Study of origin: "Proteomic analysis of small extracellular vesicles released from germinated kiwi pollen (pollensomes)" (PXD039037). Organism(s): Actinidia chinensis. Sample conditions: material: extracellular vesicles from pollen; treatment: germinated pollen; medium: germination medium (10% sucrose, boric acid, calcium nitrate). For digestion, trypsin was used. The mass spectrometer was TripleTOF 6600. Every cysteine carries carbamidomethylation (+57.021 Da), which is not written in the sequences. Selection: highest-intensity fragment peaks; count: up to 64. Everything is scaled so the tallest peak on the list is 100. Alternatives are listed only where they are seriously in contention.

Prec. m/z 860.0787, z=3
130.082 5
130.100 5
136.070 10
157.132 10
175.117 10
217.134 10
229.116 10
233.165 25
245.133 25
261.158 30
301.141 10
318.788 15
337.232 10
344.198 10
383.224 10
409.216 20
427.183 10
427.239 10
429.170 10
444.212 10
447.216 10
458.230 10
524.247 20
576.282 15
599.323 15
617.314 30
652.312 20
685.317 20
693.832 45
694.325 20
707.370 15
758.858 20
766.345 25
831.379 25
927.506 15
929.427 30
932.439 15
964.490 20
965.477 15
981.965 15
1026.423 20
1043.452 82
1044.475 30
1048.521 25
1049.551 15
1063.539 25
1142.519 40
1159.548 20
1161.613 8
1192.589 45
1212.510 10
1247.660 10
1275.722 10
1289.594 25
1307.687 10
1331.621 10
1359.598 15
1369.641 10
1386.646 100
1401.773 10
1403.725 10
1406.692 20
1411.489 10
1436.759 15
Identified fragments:
175.12  y1
409.22  y3
524.25  y4
652.31  y5
766.35  y6
929.43  y7
1043.45  y8
1142.52  y9
1289.59  y10
1386.65  y11
693.83  y11(2+)
1159.55  y20(2+)
261.16  b2
964.49  b9
1063.54  b10
1192.59  b11
1026.42  y8-NH3
1369.64  y11-NH3
685.32  y11-NH3(2+)
344.20  b3-H2O
599.32  b6-H2O
233.17  a2
429.17  int. NQDA
Interpretation: FITPSAPSYVEPFVNYNQDAYR
Est. probability: 99%
Alternatives: -
Modified residues: none
Elemental formula: C120H168N28O36
Mass error: -1.3 ppm
Intensity explained: 54%
Cleavages seen: 13 of 21
Order not shown by the fragments: F1-I2, T3-Y9, A20-Y21